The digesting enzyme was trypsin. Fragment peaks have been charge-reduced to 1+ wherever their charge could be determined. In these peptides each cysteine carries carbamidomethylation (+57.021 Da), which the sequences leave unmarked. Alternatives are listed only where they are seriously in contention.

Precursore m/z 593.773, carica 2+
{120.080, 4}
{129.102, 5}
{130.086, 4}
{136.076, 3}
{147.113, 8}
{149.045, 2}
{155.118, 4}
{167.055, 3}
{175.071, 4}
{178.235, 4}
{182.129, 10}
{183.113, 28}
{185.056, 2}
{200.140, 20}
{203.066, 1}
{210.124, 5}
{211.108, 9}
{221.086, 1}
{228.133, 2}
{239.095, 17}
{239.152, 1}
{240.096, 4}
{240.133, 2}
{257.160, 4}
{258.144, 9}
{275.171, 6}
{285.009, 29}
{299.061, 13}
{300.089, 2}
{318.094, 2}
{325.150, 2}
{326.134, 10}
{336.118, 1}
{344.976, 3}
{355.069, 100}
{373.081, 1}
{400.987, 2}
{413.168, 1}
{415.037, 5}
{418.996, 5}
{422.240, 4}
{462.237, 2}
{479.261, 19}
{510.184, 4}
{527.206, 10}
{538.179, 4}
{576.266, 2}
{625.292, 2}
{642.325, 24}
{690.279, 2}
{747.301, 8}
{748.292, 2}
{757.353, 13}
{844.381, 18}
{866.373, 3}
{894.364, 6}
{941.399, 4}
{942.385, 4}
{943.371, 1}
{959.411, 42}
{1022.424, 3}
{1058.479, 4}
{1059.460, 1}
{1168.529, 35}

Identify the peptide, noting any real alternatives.
QVDSDYGFQK
ID confidence: 99%

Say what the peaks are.
959.411 y8+
642.325 y5+
200.140 a2+
479.261 y4+
844.381 y7+
757.353 y6+
527.206 b5-H2O+
326.134 b3-NH3+
258.144 y2-NH3+
211.108 b2-NH3+
147.113 y1+
747.301 b7-H2O+
275.171 y2+
894.364 b8-H2O+
210.124 b2-H2O+
129.102 y1-H2O+
257.160 y2-H2O+
942.385 y8-NH3+
120.080 Imm-F
941.399 y8-H2O+
130.086 y1-NH3+
422.240 y3+
1058.479 y9+
175.071 DS-CO internal
1022.424 b9-H2O+
136.076 Imm-Y
625.292 y5-NH3+
325.150 b3-H2O+
185.056 DS-H2O internal
318.094 DSD internal
228.133 b2+
462.237 y4-NH3+
690.279 b6-H2O+
203.066 DS internal
413.168 b4-NH3+
336.118 DYG internal

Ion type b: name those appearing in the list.
b2.